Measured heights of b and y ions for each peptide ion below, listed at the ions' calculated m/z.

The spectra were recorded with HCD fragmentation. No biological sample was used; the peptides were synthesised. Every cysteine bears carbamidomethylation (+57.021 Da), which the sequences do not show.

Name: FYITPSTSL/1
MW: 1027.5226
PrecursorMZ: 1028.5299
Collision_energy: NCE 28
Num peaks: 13
219.134 2 y2
311.139 20 b2
320.182 5 y3
407.214 3 y4
424.223 9 b3
504.266 100 y5
525.271 14 b4
605.314 27 y6
622.324 1 b5
709.356 2 b6
718.398 2 y7
810.403 2 b7
897.435 2 b8

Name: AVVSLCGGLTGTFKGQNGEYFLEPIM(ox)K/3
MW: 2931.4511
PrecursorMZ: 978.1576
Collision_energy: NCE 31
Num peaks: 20
147.113 8 y1
171.113 60 b2
270.181 23 b3
294.148 26 y2
357.213 17 b4
504.285 100 y4
633.328 15 y5
744.371 4 b8
746.412 11 y6
857.455 4 b9
893.480 17 y7
987.985 8 y17^2+
1020.496 4 b20^2+
1038.509 11 y18^2+
1056.543 11 y8
1123.562 4 y20^2+
1152.073 11 y21^2+
1232.088 11 y22^2+
1242.608 9 y10
1541.730 8 y13

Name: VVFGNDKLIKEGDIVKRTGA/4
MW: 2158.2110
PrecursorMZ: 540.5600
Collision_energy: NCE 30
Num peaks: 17
199.144 11 b2
372.740 2 y7^2+
458.764 2 y9^2+
523.285 3 y10^2+
532.320 3 y5
586.335 3 y16^3+
587.333 4 y11^2+
605.343 17 y17^3+
631.389 4 y6
643.875 3 y12^2+
654.365 100 y18^3+
687.388 13 y19^3+
700.417 3 y13^2+
744.473 2 y7
764.464 2 y14^2+
907.510 2 y17^2+
916.521 2 y9

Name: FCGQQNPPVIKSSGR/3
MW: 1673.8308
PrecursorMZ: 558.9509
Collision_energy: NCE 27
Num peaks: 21
175.119 3 y1
308.106 30 b2
319.172 1 y3
324.195 1 y6^2+
365.128 3 b3
406.204 9 y4
422.256 4 y8^2+
470.782 47 y9^2+
493.186 4 b4
527.804 14 y10^2+
534.299 7 y5
591.833 13 y11^2+
621.245 3 b5
647.383 4 y6
655.862 4 y12^2+
684.373 100 y13^2+
735.288 4 b6
764.388 16 y14^2+
843.505 10 y8
940.557 17 y9
1054.600 4 y10

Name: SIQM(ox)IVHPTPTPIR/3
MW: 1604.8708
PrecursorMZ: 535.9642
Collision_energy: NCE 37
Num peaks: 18
175.119 15 y1
201.123 14 b2
292.182 6 y5^2+
329.182 5 b3
385.256 11 y3
391.232 4 y7^2+
459.761 14 y8^2+
486.303 4 y4
509.296 1 y9^2+
565.838 3 y10^2+
583.356 37 y5
639.355 5 y11^2+
684.404 7 y6
703.385 3 y12^2+
781.457 100 y7
918.516 29 y8
1017.584 8 y9
1130.668 5 y10

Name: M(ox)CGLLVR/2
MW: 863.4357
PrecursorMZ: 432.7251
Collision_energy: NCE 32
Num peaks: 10
175.119 37 y1
274.187 50 y2
308.073 13 b2
359.207 3 y6^2+
365.095 8 b3
387.271 48 y3
478.179 2 b4
500.355 26 y4
557.377 100 y5
717.408 38 y6

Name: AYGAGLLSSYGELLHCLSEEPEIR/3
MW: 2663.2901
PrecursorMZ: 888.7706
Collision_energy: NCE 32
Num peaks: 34
175.119 21 y1
235.108 43 b2
288.203 41 y2
292.129 89 b3
363.166 7 b4
420.188 11 b5
514.298 66 y4
533.272 15 b6
635.298 28 y10^2+
643.341 28 y5
646.356 4 b7
691.840 10 y11^2+
748.382 10 y12^2+
772.384 15 y6
812.904 3 y13^2+
841.414 21 y14^2+
859.416 50 y7
922.946 24 y15^2+
966.462 30 y16^2+
972.500 44 y8
1009.978 100 y17^2+
1066.520 71 y18^2+
1123.062 12 y19^2+
1132.530 73 y9
1151.573 33 y20^2+
1187.091 7 y21^2+
1215.602 22 y22^2+
1269.589 94 y10
1382.673 39 y11
1495.757 14 y12
1624.800 2 y13
1681.821 11 y14
1844.885 6 y15
1931.917 3 y16

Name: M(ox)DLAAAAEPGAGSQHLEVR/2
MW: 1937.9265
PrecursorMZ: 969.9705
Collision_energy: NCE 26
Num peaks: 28
175.119 3 y1
263.070 4 b2
274.187 4 y2
376.154 11 b3
403.230 3 y3
447.191 12 b4
516.314 2 y4
518.228 11 b5
575.802 4 y11^2+
589.265 13 b6
653.373 3 y5
660.302 11 b7
711.360 3 y14^2+
746.879 6 y15^2+
782.397 5 y16^2+
789.345 22 b8
838.939 9 y17^2+
868.464 1 y7
925.485 6 y8
996.522 3 y9
1053.544 3 y10
1150.596 100 y11
1279.639 22 y12
1350.676 20 y13
1421.713 15 y14
1492.750 9 y15
1563.787 4 y16
1764.822 1 b18

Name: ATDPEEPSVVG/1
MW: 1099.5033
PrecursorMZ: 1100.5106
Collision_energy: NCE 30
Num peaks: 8
385.172 57 b4
458.261 38 y5
514.214 31 b5
643.257 100 b6
740.310 18 b7
827.342 17 b8
926.410 23 b9
1025.479 17 b10